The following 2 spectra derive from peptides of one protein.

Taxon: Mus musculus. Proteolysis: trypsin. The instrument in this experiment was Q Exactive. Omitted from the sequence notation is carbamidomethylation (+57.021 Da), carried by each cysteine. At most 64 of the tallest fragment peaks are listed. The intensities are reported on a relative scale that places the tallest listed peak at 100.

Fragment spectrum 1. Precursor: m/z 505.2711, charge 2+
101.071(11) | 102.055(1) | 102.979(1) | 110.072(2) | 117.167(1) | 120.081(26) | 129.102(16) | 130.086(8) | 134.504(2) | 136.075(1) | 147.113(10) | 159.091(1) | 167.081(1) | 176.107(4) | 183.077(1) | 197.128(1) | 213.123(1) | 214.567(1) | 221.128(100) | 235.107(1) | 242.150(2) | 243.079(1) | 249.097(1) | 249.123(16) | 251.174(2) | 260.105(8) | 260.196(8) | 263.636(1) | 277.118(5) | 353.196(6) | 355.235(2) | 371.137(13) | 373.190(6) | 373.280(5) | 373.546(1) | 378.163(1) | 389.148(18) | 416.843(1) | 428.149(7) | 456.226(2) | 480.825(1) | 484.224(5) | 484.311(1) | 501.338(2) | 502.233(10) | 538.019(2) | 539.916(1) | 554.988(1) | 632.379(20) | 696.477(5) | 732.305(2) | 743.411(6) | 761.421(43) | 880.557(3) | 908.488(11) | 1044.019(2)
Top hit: TFEMQIIK
Probability: 99%
Competing matches: none close
Annotation: {"221.13": "a2+", "761.42": "y6+", "120.08": "imm F", "632.38": "y5+", "389.15": "internal-EMQ", "129.10": "y1-H2O+", "249.12": "b2+", "371.14": "internal-EMQ-H2O", "908.49": "y7+", "101.07": "imm Q", "147.11": "y1+", "502.23": "internal-EMQI", "260.20": "y2+", "130.09": "y1-NH3+", "260.11": "internal-MQ", "373.19": "internal-MQI", "743.41": "y6-H2O+", "277.12": "internal-FE", "373.28": "y3+", "501.34": "y4+", "242.15": "internal-QI", "251.17": "y4++", "355.24": "internal-QII", "378.16": "b3+", "484.31": "y4-NH3+", "102.06": "imm E"}

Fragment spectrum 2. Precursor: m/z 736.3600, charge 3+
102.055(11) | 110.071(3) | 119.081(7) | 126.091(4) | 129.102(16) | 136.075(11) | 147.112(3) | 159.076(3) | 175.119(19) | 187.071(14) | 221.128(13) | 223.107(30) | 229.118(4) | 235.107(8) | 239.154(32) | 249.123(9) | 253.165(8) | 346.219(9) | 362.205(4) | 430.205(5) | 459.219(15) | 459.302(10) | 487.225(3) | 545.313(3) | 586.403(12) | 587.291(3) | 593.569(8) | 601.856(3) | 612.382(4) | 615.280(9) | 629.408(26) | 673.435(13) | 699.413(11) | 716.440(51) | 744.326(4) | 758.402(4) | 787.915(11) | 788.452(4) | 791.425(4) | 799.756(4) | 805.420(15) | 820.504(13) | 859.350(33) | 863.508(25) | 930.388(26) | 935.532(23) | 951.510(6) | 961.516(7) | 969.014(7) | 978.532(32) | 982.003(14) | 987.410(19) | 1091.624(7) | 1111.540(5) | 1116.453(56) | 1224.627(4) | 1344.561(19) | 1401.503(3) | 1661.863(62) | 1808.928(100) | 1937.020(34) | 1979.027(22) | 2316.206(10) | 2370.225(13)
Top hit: RSGEGQEDAGELDFSGLLK(+43.01)R
Probability: 90%
Competing matches: none close
Annotation: {"1116.45": "b11+", "716.44": "y6+", "859.35": "b8+", "978.53": "y8+", "930.39": "b9+", "629.41": "y5+", "863.51": "y7+", "987.41": "b10+", "175.12": "y1+", "1344.56": "b13+", "699.41": "y6-NH3+", "102.06": "imm E", "459.30": "y3+", "615.28": "b6+", "346.22": "y2+", "1091.62": "y9+", "961.52": "y8-NH3+", "430.21": "b4+", "744.33": "b7+", "612.38": "y5-NH3+", "587.29": "a6+", "487.23": "b5+"}

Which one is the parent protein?
Myosin-binding protein C, slow-type (Mybpc1, A0A571BEN1).

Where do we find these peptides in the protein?
TFEMQIIK (111-118), RSGEGQEDAGELDFSGLLKR (164-183).

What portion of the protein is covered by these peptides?
The peptides cover 28 of the 1139 residues, i.e. 2%.